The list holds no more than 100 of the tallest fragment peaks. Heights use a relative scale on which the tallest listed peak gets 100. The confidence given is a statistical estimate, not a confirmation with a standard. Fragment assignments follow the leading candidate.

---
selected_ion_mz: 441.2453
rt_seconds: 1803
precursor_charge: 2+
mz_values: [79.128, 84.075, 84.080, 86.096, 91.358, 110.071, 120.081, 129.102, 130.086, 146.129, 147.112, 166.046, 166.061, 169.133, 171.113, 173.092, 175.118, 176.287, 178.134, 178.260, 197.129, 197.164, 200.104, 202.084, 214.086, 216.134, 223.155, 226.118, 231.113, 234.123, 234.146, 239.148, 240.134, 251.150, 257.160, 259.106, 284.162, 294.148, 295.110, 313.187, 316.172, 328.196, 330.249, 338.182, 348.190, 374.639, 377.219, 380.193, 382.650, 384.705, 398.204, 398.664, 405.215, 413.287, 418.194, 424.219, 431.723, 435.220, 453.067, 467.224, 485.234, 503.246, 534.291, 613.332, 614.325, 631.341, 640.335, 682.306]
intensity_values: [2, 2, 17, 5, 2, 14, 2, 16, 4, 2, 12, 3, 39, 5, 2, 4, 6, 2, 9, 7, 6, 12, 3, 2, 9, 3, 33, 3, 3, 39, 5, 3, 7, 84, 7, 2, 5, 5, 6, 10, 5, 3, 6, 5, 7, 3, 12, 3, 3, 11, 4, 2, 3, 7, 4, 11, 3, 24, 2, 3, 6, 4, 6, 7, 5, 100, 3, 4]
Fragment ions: 631.341 y6 | 251.150 b2 | 223.155 a2 | 435.220 y4 | 84.080 immonium K-NH3 | 129.102 y1-H2O | 110.071 immonium H | 147.112 y1 | 384.705 y7²⁺ | 613.332 y6-H2O | 348.190 y3 | 485.234 internal-PVSNS | 197.129 internal-PV | 534.291 y5 | 234.146 y2 | 169.133 internal-PV-CO | 86.096 immonium L/I | 316.172 y6²⁺ | 284.162 internal-PVS | 614.325 y6-NH3 | 398.204 internal-PVSN | 418.194 y4-NH3 | 130.086 y1-NH3 | 216.134 y2-H2O | 202.084 internal-SN
Call: LHPVSNSK
How sure: firm
Modifications: none
Elemental formula: C38H64N12O12
Theoretical neutral mass: 880.4767 Da
Precursor error: -0.7 ppm
Explained intensity: 59%
Bond coverage: 7 of 7
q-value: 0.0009
Observed mass: 880.476 Da

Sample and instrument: Recorded for this sample: organism: Saccharomyces cerevisiae. The peptides come from proteins digested with trypsin. The fragmentation method was HCD.